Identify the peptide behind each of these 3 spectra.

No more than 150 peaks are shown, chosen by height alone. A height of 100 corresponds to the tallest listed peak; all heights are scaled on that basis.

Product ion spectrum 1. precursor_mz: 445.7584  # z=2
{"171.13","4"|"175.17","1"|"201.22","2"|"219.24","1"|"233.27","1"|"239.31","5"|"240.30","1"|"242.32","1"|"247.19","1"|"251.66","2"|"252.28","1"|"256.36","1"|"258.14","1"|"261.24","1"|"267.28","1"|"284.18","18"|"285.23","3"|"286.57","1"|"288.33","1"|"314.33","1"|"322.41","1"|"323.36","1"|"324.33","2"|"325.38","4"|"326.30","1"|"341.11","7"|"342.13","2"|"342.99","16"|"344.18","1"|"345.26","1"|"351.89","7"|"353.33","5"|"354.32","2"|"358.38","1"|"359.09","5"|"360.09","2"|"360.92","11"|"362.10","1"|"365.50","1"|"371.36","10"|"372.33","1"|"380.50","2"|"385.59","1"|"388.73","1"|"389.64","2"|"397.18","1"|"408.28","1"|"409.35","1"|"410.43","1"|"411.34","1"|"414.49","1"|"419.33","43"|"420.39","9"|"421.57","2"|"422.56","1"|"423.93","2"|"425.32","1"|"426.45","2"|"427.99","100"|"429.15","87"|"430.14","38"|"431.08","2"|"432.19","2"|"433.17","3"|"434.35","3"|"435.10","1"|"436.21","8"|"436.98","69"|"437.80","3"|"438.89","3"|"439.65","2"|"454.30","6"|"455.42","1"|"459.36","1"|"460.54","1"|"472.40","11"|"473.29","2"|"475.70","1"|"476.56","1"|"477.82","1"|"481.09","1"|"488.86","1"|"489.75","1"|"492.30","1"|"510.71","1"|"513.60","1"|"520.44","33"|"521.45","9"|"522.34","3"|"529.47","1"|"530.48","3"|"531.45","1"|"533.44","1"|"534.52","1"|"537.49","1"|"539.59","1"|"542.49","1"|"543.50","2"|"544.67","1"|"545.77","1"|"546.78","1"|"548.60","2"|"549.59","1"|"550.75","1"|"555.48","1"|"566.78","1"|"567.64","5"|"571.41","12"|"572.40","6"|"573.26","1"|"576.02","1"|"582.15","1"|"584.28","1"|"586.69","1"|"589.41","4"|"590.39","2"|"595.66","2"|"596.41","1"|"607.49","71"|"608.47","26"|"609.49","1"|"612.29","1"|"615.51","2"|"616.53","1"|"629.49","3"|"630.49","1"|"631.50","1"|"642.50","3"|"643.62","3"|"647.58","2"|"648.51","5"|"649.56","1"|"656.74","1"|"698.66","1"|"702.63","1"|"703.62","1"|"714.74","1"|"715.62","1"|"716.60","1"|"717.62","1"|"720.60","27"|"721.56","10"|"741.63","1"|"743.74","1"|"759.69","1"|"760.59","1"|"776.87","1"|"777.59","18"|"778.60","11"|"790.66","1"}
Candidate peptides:
1. LGLSTPFR (secure, 99%)
Chemical formula: C41H67N11O11 | Error: +0.1 ppm | Share of listed intensity explained: 47% | Precursor neutral mass: 889.502 Da
Ions assigned: [(419.33, "y3"), (520.44, "y4"), (607.49, "y5"), (720.60, "y6"), (360.92, "y6^2"), (777.59, "y7"), (284.18, "b3"), (371.36, "b4"), (472.40, "b5"), (589.41, "y5-18"), (353.33, "b4-18"), (454.30, "b5-18"), (436.98, "prec-18^2"), (372.33, "b4+i"), (420.39, "y3+i"), (455.42, "b5-18+i"), (473.29, "b5+i"), (521.45, "y4+i"), (590.39, "y5-18+i"), (608.47, "y5+i"), (721.56, "y6+i"), (778.60, "y7+i")]

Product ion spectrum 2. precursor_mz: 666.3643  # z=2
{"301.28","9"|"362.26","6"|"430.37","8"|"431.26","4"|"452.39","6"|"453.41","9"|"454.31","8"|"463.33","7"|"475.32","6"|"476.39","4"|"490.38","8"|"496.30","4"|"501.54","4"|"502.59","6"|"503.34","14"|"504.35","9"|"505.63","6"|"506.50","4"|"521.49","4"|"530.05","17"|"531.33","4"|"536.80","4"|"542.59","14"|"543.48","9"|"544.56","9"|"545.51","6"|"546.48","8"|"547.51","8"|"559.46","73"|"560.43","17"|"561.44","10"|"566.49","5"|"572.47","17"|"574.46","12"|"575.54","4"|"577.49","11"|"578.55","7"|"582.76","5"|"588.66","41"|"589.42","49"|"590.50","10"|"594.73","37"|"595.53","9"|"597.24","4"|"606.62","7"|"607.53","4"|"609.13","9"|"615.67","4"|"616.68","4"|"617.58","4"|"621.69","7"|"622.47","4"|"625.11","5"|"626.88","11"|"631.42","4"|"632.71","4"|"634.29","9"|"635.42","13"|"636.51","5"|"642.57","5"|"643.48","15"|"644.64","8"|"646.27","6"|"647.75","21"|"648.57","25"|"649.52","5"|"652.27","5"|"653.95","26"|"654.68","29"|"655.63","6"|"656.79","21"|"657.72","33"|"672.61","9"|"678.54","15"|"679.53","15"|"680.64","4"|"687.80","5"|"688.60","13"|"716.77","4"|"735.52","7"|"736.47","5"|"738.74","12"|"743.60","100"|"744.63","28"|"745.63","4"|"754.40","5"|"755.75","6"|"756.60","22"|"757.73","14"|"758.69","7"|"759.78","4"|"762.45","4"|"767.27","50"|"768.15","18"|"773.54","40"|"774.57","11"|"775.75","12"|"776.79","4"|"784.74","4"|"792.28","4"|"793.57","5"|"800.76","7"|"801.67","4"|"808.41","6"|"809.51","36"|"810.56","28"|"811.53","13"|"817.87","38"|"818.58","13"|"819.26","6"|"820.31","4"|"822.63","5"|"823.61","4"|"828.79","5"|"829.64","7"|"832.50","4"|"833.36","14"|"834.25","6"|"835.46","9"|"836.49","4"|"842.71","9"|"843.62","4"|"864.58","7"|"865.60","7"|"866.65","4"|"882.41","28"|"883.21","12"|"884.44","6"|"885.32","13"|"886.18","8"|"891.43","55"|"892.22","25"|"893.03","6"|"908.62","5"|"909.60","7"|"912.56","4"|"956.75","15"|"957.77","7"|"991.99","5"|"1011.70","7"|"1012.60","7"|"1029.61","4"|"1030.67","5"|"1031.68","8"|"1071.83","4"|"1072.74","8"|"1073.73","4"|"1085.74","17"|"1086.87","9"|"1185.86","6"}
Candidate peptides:
1. VFENVALPESVK (secure, 99%)
Chemical formula: C61H98N14O19 | Error: +0.6 ppm | Share of listed intensity explained: 28% | From protein: Alpha-1,4 glucan phosphorylase (PHS1, D8SZZ5) | Species: Selaginella moellendorffii | Precursor neutral mass: 1330.714 Da
Ions assigned: [(559.46, "y5"), (672.61, "y6"), (743.60, "y7"), (842.71, "y8"), (956.75, "y9"), (1085.74, "y10"), (490.38, "b4"), (589.42, "b5"), (773.54, "b7"), (572.47, "b5-17"), (643.48, "b6-17"), (756.60, "b7-17"), (657.72, "prec-18^2"), (560.43, "y5+i"), (590.50, "b5+i"), (644.64, "b6-17+i"), (744.63, "y7+i"), (774.57, "b7+i"), (843.62, "y8+i"), (957.77, "y9+i"), (1086.87, "y10+i")]

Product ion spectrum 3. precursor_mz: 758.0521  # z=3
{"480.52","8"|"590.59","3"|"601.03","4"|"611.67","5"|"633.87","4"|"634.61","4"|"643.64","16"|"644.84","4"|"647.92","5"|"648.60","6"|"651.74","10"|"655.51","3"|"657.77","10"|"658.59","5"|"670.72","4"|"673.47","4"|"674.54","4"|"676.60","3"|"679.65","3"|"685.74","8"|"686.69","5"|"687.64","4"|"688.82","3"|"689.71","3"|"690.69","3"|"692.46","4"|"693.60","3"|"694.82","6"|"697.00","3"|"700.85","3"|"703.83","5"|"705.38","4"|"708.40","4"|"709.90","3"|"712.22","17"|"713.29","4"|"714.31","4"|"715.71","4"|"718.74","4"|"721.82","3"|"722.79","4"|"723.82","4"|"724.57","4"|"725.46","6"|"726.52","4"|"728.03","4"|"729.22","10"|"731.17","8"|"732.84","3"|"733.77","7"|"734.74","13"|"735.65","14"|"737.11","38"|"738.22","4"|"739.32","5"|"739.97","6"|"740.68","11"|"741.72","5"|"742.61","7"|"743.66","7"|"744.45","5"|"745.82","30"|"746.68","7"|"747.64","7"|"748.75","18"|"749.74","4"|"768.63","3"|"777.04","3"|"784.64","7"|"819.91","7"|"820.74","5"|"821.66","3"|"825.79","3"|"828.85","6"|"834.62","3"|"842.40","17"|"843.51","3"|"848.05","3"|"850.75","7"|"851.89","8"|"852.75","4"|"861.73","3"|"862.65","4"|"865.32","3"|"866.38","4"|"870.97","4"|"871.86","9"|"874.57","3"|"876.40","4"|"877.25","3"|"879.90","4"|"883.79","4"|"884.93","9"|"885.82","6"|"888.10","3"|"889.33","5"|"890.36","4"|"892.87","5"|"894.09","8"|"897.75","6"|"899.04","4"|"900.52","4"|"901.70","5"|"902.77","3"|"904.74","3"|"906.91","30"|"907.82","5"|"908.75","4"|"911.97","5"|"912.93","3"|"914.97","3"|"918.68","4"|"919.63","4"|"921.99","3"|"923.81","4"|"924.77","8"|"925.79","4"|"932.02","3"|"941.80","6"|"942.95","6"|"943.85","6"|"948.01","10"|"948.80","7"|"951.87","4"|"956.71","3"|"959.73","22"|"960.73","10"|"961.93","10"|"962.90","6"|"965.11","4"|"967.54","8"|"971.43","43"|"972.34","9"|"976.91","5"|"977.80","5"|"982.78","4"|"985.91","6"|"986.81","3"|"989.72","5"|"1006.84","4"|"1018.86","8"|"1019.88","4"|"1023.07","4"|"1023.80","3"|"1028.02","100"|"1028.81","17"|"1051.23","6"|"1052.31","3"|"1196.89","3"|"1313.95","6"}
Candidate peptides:
1. AM(ox)LEEFLGVHGIPFSHSVASK (secure, 99%)
Chemical formula: C103H158N26O30S | Error: -0.6 ppm | Share of listed intensity explained: 30% | From protein: CYTH domain-containing protein (SELMODRAFT_105903, D8S0M7) | Species: Selaginella moellendorffii | Precursor neutral mass: 2271.134 Da
Ions assigned: [(959.73, "y9"), (480.52, "y9^2"), (712.22, "y14^2"), (842.40, "y16^2"), (906.91, "y17^2"), (971.43, "y18^2"), (1028.02, "y19^2"), (685.74, "y19^3"), (734.74, "y20^3"), (737.11, "b6"), (657.77, "b12^2"), (738.22, "b6+i"), (960.73, "y9+i")]

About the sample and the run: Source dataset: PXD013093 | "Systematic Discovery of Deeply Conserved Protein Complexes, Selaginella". Organism(s): Selaginella moellendorffii. The protein sample was treated with trypsin for digestion. Spectra were acquired on Orbitrap Fusion Lumos. MS2 resolution: low (0.5 m/z tolerance).